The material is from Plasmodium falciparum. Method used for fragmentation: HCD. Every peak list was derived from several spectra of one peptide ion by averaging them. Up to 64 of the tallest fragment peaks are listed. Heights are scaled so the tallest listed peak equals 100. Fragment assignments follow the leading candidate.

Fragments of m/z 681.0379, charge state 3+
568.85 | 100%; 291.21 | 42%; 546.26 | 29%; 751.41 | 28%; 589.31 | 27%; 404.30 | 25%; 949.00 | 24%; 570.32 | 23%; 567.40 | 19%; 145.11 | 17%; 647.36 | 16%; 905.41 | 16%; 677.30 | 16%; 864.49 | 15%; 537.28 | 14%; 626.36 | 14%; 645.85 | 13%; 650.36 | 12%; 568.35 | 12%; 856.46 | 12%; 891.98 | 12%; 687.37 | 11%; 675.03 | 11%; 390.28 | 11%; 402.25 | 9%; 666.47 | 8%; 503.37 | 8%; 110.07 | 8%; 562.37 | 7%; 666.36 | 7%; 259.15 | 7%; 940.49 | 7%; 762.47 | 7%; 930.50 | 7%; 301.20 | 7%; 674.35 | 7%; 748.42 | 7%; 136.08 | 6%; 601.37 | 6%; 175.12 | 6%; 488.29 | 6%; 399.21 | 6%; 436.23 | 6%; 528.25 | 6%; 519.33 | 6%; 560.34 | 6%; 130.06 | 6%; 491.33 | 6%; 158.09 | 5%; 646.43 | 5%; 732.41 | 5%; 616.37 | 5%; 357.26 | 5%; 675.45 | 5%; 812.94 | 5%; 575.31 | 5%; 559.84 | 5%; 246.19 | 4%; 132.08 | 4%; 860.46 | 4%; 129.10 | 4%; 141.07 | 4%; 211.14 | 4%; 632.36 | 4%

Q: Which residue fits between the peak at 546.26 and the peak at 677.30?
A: Observed difference: 131.04. Matching residue: methionine (M). Residue mass: 131.04.

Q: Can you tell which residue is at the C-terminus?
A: Arginine, symbol R.

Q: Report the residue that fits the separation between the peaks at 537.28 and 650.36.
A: Gap of 113.08 observed, consistent with residue mass 113.08 for leucine or isoleucine (L/I).

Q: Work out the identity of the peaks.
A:
  145.11 cleaved tag
  158.09 y1-NH3
  175.12 y1
  259.15 b1
  399.21 b3-H2O
  436.23 y3
  528.25 b4-H2O
  537.28 y4
  546.26 b4
  559.84 y8-H2O++
  560.34 y8-NH3++
  568.85 y8++
  589.31 b8++
  626.36 y9++
  632.36 y5-H2O
  645.85 b9++
  650.36 y5
  675.03 p-H2O+++
  677.30 b5
  687.37 b10-H2O++
  748.42 y11++
  751.41 y6
  812.94 y12++
  856.46 y13++
  864.49 y7
  891.98 y14++
  905.41 b7

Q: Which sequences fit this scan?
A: (itraq4)-NASEMIDK(itraq4)LTLTFNR [99%]

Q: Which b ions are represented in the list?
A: b1, b4, b5, b7, b8 and b9.

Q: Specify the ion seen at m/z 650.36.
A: That peak, m/z 650.36, is y5: the last 5 residues (LTFNR), charge 1+.